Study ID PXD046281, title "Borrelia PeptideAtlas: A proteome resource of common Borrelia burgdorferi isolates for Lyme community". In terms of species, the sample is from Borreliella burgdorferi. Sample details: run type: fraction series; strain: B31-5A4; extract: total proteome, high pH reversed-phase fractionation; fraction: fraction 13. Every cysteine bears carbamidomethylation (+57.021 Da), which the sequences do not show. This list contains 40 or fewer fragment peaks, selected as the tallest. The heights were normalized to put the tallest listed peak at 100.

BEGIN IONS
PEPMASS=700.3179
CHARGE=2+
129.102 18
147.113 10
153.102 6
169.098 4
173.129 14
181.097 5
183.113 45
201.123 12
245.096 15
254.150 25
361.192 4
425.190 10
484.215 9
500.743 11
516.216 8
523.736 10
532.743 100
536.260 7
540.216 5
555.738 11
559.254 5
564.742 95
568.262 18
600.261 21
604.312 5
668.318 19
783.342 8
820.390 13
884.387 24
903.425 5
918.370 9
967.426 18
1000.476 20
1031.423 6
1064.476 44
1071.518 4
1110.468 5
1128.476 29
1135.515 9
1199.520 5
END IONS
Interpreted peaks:
| m/z | ion |
|---|---|
| 147.113 | y1 +K |
| 425.190 | y3 +MM(+15.99) |
| 540.216 | y4 +D |
| 668.318 | y5 +K |
| 783.342 | y6 +D |
| 884.387 | y7 +T |
| 1031.423 | y8 +M(+15.99) |
| 516.216 | y8++ |
| 1128.476 | y9 +P |
| 564.742 | y9++ |
| 1199.520 | y10 +A |
| 600.261 | y10++ |
| 201.123 | b2 +VT |
| 129.102 | y1-H2O |
| 361.192 | y3-CH4SO |
| 604.312 | y5-CH4SO |
| 820.390 | y7-CH4SO |
| 967.426 | y8-CH4SO |
| 484.215 | y8-CH4SO++ |
| 1064.476 | y9-CH4SO |
| 1110.468 | y9-H2O |
| 532.743 | y9-CH4SO++ |
| 555.738 | y9-H2O++ |
| 1135.515 | y10-CH4SO |
| 568.262 | y10-CH4SO++ |
| 183.113 | b2-H2O |
| 254.150 | b3-H2O |
| 173.129 | a2 |
| 169.098 | int AP |
| 245.096 | int PM(+15.99) |
Possible peptides:
1. VTAPM(+15.99)TDKDMM(+15.99)K, tentative
2. VTAPM(+15.99)TDKDM(+15.99)MK, tentative
Observed mass: 1398.621 Da